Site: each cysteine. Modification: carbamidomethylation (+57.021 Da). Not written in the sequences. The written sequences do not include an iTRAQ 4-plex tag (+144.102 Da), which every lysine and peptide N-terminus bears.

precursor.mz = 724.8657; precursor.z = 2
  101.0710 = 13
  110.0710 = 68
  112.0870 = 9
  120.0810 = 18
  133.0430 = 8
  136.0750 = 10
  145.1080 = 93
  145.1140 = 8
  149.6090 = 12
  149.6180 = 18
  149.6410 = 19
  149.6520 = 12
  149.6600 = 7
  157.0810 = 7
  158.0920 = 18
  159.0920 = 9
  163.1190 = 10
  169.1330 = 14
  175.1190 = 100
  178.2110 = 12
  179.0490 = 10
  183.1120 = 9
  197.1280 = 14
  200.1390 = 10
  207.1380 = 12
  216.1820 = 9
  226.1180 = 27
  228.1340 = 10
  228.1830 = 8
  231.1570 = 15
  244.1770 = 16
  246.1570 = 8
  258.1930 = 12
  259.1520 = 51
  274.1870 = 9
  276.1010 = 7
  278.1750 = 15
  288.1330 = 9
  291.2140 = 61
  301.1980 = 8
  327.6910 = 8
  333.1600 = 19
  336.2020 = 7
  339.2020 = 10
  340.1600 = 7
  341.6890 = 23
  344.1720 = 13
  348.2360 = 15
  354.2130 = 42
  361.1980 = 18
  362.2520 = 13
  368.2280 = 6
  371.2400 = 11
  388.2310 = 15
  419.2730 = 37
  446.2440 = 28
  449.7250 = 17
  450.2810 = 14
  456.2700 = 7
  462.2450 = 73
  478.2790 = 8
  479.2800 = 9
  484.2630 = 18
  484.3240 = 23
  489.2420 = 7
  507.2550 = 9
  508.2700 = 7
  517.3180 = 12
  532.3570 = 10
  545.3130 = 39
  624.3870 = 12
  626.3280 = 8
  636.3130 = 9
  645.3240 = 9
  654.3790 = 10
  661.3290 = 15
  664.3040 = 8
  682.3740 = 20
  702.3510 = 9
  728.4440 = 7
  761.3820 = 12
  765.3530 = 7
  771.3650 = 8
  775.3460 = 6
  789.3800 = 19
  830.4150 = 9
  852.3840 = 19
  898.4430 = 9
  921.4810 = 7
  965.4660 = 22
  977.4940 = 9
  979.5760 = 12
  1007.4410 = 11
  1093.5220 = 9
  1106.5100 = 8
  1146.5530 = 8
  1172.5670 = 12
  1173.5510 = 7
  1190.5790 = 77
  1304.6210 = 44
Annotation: 175.1190 (y1 +R); 361.1980 (y2 +W); 462.2450 (y3 +T); 664.3040 (y5 +SD); 765.3530 (y6 +T); 852.3840 (y7 +S); 965.4660 (y8 +L); 1093.5220 (y9 +Q); 1190.5790 (y10 +P); 259.1520 (b1 +N); 484.2630 (b3 +PQ); 158.0920 (y1-NH3); 344.1720 (y2-NH3); 1172.5670 (y10-H2O); 1173.5510 (y10-NH3); 231.1570 (a1); 456.2700 (a3); 339.2020 (int. PQL); 101.0710 (imm. Q); 112.0870 (imm. R-NH3); 159.0920 (imm. W); 145.1080 (cleaved tag)
Rank 1: NPQLSTSDTWR
Assignment confidence: 99%
Chemical formula: C59[13C]3H97N18[15N]O21 | Precursor error: -0.6 ppm | Order not shown by the fragments: S7-D8

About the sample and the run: Sample from Mus musculus. Recorded for this sample: material: sperm; itraq mix: Cmtm4 knockout and wild type. The digestion used trypsin. Spectra were acquired on Q Exactive.